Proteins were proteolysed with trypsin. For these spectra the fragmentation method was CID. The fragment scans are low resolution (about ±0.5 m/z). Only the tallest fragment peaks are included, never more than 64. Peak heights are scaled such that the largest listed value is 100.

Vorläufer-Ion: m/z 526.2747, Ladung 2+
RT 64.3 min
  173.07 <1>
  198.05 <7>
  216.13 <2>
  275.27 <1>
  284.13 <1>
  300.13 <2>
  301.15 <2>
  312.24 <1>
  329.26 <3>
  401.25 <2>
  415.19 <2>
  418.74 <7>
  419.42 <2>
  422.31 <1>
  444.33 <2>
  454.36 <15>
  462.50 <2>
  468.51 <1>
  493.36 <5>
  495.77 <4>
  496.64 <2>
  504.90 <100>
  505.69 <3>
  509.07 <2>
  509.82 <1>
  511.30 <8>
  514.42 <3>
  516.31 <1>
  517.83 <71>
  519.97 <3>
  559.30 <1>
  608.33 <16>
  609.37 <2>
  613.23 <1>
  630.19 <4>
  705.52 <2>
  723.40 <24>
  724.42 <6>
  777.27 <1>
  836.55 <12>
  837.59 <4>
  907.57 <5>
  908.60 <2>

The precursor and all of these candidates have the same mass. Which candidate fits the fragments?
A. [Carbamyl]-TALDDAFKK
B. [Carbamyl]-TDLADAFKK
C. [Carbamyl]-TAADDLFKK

[Carbamyl]-TALDDAFKK, labeled A.

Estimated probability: 85%
Peak annotations: 198.05 is b2-18 | 275.27 is y2 | 329.26 is b3 | 418.74 is y7^2 | 422.31 is y3 | 444.33 is b4 | 454.36 is y8^2 | 493.36 is y4 | 559.30 is b5 | 608.33 is y5 | 609.37 is y5 iso1 | 630.19 is b6 | 705.52 is y6-18 | 723.40 is y6 | 724.42 is y6 iso1 | 836.55 is y7 | 837.59 is y7 iso1 | 907.57 is y8 | 908.60 is y8 iso1